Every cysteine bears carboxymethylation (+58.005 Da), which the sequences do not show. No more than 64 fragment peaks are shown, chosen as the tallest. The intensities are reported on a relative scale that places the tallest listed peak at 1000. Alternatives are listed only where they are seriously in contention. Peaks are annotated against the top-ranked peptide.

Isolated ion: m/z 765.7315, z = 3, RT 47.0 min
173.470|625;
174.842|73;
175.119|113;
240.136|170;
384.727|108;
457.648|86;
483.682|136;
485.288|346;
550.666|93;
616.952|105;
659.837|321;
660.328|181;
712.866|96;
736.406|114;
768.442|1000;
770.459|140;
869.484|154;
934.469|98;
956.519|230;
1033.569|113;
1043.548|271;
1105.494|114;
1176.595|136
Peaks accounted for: {"768.44": "y8", "485.29": "y5", "1043.55": "y11", "956.52": "y10", "240.14": "b2-NH3", "869.48": "y9", "736.41": "b8-NH3", "175.12": "y1", "384.73": "y8(2+)"}
Best hit: QKPTGIGAPAACVSSTPSVPAAAR (90%)
Elemental formula: C97H163N29O33S
Monoisotopic mass: 2294.1689 Da
Matched intensity: 52%
Cleavages seen: 6 of 23
Protein's organism: Mus musculus
Observed mass: 2294.173 Da
Order not shown by the fragments: Q1-V13, P17-V19, P20-A23

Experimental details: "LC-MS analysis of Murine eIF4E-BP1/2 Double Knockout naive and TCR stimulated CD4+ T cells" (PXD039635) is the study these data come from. The material is from Mus musculus. Recorded for this sample: material: CD4+ T cells. The protease used was trypsin. Data were collected on Orbitrap Fusion.